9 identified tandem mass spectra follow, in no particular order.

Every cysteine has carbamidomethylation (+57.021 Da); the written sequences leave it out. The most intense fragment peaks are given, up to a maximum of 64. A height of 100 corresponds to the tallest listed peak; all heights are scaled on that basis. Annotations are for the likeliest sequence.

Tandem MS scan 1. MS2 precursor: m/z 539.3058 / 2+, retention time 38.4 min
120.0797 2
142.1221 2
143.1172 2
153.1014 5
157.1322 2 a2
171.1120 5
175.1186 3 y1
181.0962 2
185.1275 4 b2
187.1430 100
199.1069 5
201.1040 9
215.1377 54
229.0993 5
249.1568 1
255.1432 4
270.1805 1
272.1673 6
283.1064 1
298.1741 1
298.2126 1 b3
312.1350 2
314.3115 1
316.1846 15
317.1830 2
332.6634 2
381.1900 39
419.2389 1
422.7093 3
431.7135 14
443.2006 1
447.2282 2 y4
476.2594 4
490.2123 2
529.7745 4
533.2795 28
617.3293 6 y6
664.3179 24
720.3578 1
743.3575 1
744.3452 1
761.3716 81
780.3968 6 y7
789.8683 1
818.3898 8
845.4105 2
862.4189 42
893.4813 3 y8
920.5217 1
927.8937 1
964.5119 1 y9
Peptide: LALYGIGSQR [good, 90%]
Monoisotopic mass: 1076.5978 Da
Precursor error: -0.7 ppm
Intensity explained: 6%
Organism: Caenorhabditis elegans

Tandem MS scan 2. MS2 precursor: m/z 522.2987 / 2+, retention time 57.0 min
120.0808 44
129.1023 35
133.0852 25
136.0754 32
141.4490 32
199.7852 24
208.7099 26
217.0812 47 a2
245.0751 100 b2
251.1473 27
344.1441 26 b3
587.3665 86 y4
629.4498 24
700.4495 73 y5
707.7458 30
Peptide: DEVIWLLR [good, 90%]
Monoisotopic mass: 1042.5811 Da
Precursor error: +1.6 ppm
Intensity explained: 53%
Organism: Caenorhabditis elegans

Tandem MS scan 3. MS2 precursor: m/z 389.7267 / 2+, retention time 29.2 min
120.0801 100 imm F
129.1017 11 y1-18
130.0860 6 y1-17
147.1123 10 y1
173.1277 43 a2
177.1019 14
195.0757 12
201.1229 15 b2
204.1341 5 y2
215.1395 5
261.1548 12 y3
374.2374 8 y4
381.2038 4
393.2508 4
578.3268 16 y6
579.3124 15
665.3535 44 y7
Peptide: ISGFLGGK [firm, 99%]
Monoisotopic mass: 777.4385 Da
Precursor error: +0.5 ppm
Intensity explained: 83%
Organism: Caenorhabditis elegans

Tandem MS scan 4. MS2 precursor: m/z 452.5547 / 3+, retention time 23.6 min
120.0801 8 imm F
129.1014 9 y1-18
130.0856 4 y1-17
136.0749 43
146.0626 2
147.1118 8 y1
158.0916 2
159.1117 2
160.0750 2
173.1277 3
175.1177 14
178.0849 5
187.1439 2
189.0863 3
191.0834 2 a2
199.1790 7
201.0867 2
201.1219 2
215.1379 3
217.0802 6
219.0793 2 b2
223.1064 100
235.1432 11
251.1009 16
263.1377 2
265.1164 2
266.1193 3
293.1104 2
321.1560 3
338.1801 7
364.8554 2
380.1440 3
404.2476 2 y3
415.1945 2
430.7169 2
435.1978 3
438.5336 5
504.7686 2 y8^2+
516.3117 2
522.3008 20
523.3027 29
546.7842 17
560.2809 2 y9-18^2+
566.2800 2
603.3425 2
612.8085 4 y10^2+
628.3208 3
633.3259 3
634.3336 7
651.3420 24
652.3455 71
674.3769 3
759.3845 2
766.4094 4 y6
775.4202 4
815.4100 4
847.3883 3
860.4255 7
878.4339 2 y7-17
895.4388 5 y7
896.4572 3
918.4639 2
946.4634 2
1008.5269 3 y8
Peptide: MSEIENTFKEK [good, 90%]
Monoisotopic mass: 1354.6439 Da
Precursor error: -1.2 ppm
Intensity explained: 11%

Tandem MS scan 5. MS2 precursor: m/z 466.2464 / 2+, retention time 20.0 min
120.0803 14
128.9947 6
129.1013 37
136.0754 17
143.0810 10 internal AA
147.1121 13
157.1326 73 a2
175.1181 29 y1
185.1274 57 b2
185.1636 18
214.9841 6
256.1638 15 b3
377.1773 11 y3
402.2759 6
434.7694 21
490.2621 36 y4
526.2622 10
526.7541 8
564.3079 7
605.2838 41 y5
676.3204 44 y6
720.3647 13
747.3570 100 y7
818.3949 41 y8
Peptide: LAAADISDR [firm, 99%]
Monoisotopic mass: 930.4771 Da
Precursor error: +1.3 ppm
Intensity explained: 72%
Organism: Caenorhabditis elegans

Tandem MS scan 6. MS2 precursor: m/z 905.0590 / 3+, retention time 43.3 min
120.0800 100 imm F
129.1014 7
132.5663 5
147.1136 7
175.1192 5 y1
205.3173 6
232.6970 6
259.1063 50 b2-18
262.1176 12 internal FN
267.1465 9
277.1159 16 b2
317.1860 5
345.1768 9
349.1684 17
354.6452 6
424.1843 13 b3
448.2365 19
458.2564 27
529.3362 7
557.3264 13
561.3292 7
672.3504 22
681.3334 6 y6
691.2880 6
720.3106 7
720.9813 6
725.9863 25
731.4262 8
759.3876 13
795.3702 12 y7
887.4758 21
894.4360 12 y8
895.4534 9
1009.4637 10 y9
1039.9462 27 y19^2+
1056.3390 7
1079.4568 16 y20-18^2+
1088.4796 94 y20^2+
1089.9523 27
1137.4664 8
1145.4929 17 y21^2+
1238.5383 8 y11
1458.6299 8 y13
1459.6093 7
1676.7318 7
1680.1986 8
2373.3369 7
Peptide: [Acetyl]-SFFNPPANSNHGYNDDVNTGYNAR [good, 90%]
Monoisotopic mass: 2712.1589 Da
Precursor error: -1.4 ppm
Intensity explained: 55%
Organism: Caenorhabditis elegans

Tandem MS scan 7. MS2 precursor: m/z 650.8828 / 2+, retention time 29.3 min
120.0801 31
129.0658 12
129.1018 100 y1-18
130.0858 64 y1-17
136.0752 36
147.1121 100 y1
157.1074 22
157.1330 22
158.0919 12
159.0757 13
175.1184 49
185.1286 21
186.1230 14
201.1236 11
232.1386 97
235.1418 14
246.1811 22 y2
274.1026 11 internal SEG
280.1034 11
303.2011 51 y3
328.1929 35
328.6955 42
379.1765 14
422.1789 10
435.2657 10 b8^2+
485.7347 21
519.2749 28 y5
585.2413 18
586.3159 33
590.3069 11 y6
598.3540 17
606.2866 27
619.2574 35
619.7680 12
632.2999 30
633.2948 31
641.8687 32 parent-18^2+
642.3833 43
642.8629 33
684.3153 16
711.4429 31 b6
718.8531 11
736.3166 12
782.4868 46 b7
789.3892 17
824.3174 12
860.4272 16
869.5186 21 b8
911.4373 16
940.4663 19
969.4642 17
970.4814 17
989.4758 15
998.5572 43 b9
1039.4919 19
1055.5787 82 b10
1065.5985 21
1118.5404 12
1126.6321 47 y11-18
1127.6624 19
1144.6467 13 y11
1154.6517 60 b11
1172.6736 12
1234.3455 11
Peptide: RQISLLASEGVK [firm, 99%]
Monoisotopic mass: 1299.7510 Da
Precursor error: -0.0 ppm
Intensity explained: 43%
Organism: Caenorhabditis elegans

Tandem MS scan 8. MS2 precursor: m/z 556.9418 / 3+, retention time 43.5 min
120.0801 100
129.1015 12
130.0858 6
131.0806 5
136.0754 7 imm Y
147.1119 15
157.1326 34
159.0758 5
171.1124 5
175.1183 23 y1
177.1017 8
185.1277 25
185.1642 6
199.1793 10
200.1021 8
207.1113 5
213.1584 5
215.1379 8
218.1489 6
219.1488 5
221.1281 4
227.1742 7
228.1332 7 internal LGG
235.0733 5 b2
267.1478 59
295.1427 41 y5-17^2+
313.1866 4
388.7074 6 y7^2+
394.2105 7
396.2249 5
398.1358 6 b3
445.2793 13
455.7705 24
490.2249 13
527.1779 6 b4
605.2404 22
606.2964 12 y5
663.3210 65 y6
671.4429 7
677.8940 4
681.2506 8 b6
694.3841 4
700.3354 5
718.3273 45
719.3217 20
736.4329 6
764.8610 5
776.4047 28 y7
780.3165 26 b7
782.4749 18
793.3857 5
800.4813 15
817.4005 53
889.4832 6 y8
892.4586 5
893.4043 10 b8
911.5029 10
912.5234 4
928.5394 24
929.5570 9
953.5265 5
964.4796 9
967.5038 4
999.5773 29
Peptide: SM[Oxidation]YEPGVILGGCTLR [firm, 99%]
Monoisotopic mass: 1667.8011 Da
Precursor error: +1.5 ppm
Intensity explained: 26%
Organism: Caenorhabditis elegans

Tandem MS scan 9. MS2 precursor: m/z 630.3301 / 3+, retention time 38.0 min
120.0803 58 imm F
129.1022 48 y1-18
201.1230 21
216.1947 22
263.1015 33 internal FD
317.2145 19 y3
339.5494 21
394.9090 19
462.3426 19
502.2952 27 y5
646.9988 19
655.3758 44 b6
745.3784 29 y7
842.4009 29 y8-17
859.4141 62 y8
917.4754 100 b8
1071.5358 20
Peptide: KIQEGVFDINNEANGIK [good, 90%]
Monoisotopic mass: 1887.9690 Da
Precursor error: -0.3 ppm
Intensity explained: 76%
Organism: Caenorhabditis elegans

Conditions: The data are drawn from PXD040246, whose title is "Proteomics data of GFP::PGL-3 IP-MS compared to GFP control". The biological material was derived from Caenorhabditis elegans. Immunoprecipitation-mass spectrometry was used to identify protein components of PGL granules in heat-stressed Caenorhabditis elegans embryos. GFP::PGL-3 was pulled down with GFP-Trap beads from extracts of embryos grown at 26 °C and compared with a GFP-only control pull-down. Recorded for this sample: material: embryos; treatment: heat stress (26 °C); extract: GFP-Trap immunoprecipitation. Digestion enzyme: trypsin. Instrument: Orbitrap Exploris 480; fragmentation: HCD.